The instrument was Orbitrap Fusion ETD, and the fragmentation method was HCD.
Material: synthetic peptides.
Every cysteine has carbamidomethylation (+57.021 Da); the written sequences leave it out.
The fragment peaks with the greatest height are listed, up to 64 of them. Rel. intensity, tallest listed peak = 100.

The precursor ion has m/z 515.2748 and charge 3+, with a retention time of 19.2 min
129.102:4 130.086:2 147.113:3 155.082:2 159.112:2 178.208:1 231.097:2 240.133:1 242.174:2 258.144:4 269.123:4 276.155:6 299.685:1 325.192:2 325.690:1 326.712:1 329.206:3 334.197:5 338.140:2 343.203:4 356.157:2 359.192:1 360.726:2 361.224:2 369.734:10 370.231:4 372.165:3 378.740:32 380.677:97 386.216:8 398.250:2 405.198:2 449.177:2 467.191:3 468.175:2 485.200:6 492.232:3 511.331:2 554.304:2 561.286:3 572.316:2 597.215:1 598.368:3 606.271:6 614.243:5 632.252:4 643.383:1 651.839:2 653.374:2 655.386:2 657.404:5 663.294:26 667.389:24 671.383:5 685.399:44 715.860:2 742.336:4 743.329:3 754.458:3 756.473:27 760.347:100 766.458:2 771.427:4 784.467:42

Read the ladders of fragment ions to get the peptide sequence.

The precursor appears at m/z 515.2748 with charge 3+; its neutral mass is 1542.803 Da.

y series (read from the C-terminus; start 19.018, water plus a proton):
y1 147.113: +128.095 = K
y2 276.155: +129.042 = E
y3 405.198: +129.043 = E
y4 492.232: +87.034 = S
y5 606.271: +114.039 = N
y6 663.294: +57.023 = G
y7 760.347: +97.053 = P
Delta mass, final y ion to intact peptide (MH+): 783.46 = a gap (residues unknown)

The b-ion series, read from the N-terminus, with a start of 1.007 (one proton):
b 398.250: +397.243 = a gap (residues unknown)
b 511.331: +113.081 = L/I
b 598.368: +87.037 = S
b 685.399: +87.031 = S
b 784.467: +99.068 = V

Partial sequence: <gap 397.243>LSSVPGNSEEK. Any L could be I.

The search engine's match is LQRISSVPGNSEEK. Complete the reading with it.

397.243 Da is LQR, whose residues add up to 397.244.
The peptide's calculated mass is 1542.800 Da.

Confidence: 99%
Labelled peaks: 129.102 -> y1-H2O, 130.086 -> y1-NH3, 147.113 -> y1, 155.082 -> internal PG, 258.144 -> y2-H2O, 269.123 -> internal PGN, 276.155 -> y2, 299.685 -> b5(2+), 334.197 -> b6-H2O(2+), 343.203 -> b6(2+), 356.157 -> internal PGNS, 372.165 -> y7-NH3(2+), 380.677 -> y7(2+), 398.250 -> b3, 405.198 -> y3, 485.200 -> internal PGNSE, 492.232 -> y4, 511.331 -> b4, 598.368 -> b5, 606.271 -> y5, 614.243 -> internal PGNSEE, 651.839 -> y12(2+), 657.404 -> a6, 663.294 -> y6, 667.389 -> b6-H2O, 685.399 -> b6, 715.860 -> y13(2+), 742.336 -> y7-H2O, 743.329 -> y7-NH3, 756.473 -> a7, 760.347 -> y7, 766.458 -> b7-H2O, 784.467 -> b7